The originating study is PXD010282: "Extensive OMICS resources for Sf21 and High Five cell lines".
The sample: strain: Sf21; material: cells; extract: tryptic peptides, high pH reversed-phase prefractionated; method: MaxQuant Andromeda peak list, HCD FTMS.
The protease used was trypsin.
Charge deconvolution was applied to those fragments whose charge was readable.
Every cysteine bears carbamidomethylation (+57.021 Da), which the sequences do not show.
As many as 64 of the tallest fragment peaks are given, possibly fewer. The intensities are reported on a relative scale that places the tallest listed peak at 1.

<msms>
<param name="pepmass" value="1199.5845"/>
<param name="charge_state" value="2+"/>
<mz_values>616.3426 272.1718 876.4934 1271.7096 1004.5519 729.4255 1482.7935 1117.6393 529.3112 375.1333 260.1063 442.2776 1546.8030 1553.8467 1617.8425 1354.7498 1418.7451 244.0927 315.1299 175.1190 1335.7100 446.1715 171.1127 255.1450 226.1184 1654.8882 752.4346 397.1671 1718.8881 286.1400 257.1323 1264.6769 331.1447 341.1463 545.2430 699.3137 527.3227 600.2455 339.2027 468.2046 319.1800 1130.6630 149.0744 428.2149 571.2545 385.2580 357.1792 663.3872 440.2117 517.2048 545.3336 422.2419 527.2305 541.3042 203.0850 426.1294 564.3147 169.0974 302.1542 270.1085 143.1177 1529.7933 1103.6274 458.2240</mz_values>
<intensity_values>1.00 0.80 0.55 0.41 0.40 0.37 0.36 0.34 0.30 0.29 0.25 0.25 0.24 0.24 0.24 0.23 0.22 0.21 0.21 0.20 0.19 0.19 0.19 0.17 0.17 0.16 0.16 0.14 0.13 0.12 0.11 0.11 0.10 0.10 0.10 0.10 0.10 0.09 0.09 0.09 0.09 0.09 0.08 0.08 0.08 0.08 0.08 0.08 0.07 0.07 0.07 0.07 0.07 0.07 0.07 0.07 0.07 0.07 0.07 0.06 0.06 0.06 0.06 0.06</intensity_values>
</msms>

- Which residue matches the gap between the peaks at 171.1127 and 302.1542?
  The observed gap, 131.0415, agrees with the residue mass of methionine (M), 131.0405.

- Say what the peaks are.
  175.1190  y1
272.1718  y2
385.2580  y3
442.2776  y4
529.3112  y5
616.3426  y6
729.4255  y7
876.4934  y8
1004.5519  y9
1117.6393  y10
1264.6769  y11
1335.7100  y12
171.1127  b2
302.1542  b3
545.2430  b5
255.1450  y2-NH3
1271.7096  y12-CH4SO
1418.7451  y13-CH4SO
1546.8030  y14-CH4SO
1617.8425  y15-CH4SO
1718.8881  y16-CH4SO
527.2305  b5-H2O
699.3137  b7-H2O
143.1177  a2
203.0850  int(AM)
244.0927  int(QD)
260.1063  int(MQ)
315.1299  int(QDA)
331.1447  int(AMQ)
375.1333  int(MQD)
446.1715  int(AMQD)

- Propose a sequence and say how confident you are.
  VAMQDATAQM[Oxidation]AM[Oxidation]LQFISSGLPR
Probability correct: 99%